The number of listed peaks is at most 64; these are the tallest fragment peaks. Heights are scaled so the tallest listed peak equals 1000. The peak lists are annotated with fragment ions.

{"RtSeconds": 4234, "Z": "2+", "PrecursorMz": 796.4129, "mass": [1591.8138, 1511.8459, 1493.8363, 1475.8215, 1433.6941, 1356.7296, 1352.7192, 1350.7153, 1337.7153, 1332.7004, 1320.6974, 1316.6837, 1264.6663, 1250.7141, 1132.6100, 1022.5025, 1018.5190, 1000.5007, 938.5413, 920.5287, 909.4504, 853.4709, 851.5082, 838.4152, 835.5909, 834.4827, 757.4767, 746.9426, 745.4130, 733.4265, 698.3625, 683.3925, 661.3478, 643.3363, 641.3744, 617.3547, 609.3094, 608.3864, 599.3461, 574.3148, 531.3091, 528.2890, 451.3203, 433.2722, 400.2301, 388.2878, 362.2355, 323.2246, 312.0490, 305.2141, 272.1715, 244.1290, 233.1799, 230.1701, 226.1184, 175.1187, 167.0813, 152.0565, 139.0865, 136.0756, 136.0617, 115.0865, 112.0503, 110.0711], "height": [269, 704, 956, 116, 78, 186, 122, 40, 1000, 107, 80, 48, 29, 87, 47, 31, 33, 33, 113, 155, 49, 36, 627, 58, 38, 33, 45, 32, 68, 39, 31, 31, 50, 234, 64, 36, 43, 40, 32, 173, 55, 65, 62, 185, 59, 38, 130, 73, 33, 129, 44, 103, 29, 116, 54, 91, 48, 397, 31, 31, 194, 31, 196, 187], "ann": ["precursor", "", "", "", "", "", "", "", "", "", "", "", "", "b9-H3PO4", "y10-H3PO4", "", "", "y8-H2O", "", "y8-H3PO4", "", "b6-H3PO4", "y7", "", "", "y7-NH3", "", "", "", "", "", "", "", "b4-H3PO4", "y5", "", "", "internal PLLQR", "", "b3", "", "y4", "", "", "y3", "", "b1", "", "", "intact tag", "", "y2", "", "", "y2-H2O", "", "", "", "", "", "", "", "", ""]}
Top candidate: (tmtpro)-GPDS(ph)PLLQRPQ
Estimated probability: 99%
Mods: a TMTpro tag on the N-terminus and phosphorylation on S4
Calculated monoisotopic mass: 1590.8092 Da
Intensity explained: 28%
Observed mass: 1590.811 Da

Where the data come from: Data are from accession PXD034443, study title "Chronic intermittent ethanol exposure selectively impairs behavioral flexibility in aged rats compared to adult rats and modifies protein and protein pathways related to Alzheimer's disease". In terms of species, the sample is from Rattus norvegicus. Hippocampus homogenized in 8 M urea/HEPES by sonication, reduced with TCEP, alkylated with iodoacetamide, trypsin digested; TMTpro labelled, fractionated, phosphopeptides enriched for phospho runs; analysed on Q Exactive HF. Sample details: material: hippocampus; time: young adult (8 weeks old at start); extract: phosphopeptide enrichment; tmt mix: ethanol gavage and water gavage rats; fraction: 10. Enzyme: trypsin. Measured on Q Exactive HF.